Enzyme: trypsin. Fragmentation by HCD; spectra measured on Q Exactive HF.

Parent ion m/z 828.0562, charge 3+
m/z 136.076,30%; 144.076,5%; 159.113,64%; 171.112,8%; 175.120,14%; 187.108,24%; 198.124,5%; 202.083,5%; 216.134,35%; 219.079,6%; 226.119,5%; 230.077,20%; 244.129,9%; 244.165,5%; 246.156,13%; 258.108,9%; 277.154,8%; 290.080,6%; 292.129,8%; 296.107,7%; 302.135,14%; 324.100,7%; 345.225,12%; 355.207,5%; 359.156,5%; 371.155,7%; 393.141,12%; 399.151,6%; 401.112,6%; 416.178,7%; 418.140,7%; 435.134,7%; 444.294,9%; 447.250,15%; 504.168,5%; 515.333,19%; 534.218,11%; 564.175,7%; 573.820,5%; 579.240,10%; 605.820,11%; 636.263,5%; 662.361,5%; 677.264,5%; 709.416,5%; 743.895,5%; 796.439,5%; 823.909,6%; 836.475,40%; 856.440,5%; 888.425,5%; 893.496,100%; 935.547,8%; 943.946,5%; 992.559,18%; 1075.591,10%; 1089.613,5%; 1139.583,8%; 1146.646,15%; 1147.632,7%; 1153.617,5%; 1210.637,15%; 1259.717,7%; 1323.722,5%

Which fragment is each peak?
175.12 y1 +R | 246.16 y2 +A | 345.23 y3 +V | 444.29 y4 +V | 515.33 y5 +A | 709.42 y6 +H(+57.02) | 355.21 y6++ | 796.44 y7 +S | 893.50 y8 +P | 447.25 y8++ | 992.56 y9 +V | 1139.58 y10 +M(+15.99) | 1210.64 y11 +A | 605.82 y11++ | 1323.72 y12 +L | 662.36 y12++ | 743.90 y13++ +Y | 823.91 y14++ +C(+57.02) | 888.43 y15++ +E | 187.11 b2 +SV | 302.14 b3 +D | 416.18 b4 +N | 579.24 b5 +Y | 1146.65 y11-CH4SO | 573.82 y11-CH4SO++ | 1259.72 y12-CH4SO | 943.95 y16-NH3++ | 399.15 b4-NH3 | 159.11 a2 | 171.11 AV internal | 202.08 DN-CO internal | 219.08 AM(+15.99) internal | 230.08 DN internal | 258.11 QE internal | 277.15 YL internal | 290.08 EC(+57.02) internal | 292.13 YQ internal | 296.11 C(+57.02)Y-CO internal | 324.10 C(+57.02)Y internal | 393.14 DNY internal | 418.14 QEC(+57.02) internal | 136.08 imm. Y

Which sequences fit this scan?
  SVDNYQEC(+57.02)YLAM(+15.99)VPSH(+57.02)AVVAR, high

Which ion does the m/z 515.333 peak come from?
Identity of m/z 515.333: y5 - the last 5 residues (AVVAR), charge 1+.

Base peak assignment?
m/z 893.496: y8, the last 8 residues (PSHAVVAR), charge 1+.

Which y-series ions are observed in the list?
y1, y2, y3, y4, y5, y6, y7, y8, y9, y10, y11, y12, y13, y14 and y15.

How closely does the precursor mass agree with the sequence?
We calculate m/z 828.0545, so the error is +2.0 ppm.